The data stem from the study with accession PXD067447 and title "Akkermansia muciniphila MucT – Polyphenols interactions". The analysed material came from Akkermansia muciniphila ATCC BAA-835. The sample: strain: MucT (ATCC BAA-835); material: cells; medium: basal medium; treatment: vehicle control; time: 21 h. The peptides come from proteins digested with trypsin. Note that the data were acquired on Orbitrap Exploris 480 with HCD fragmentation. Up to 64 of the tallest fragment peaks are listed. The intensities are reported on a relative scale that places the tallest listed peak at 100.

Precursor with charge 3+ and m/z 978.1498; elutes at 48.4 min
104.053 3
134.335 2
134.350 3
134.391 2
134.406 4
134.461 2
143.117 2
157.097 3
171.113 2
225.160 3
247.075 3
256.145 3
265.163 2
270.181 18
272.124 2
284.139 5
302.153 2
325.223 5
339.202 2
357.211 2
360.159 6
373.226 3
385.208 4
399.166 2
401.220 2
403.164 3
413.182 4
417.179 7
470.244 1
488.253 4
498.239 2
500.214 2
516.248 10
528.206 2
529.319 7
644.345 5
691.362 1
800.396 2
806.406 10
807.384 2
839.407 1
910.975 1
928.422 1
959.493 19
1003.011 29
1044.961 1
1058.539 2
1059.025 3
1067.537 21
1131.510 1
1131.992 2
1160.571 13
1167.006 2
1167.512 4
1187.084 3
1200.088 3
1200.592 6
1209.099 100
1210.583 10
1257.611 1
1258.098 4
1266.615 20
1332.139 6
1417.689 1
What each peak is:
1209.099 y20^2+
1003.011 y17^2+
1067.537 y18^2+
1266.615 y21^2+
959.493 y16^2+
270.181 b3
1160.571 y19^2+
516.248 b5
417.179 int GLMD
529.319 y4
360.159 int LMD
1200.592 y20-NH3^2+
1332.139 y22^2+
284.139 int PW
644.345 y5
413.182 int PWE
488.253 a5
1258.098 y21-NH3^2+
1200.088 y20-H2O^2+
104.053 Imm-M
256.145 int PW-CO
247.075 int MD
403.164 int WES
157.097 b2
373.226 a4
1059.025 y18-NH3^2+
500.214 int PWES
265.163 y4^2+
1058.539 y18-H2O^2+
171.113 int GL
143.117 int GL-CO
302.153 int GLM
528.206 int DPWE
498.239 b5-H2O
401.220 b4
399.166 int DPW
839.407 y7-NH3
910.975 y15^2+
1257.611 y21-H2O^2+
691.362 y12^2+
928.422 b8
Ranked matches:
- VGLMDPWESPYYIILNANPDDRTPR, probability 0.99
Modifications: none; Molecular formula: C132H198N34O40S; Cleavages seen: 12 of 24; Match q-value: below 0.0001; Protein: Prepilin-type N-terminal cleavage/methylation domain-containing protein (Amuc_0745, B2UQ46); Observed mass: 2931.428 Da; Residues whose order the peaks leave open: V1-G2, Y11-I13, I14-D20, R22-R25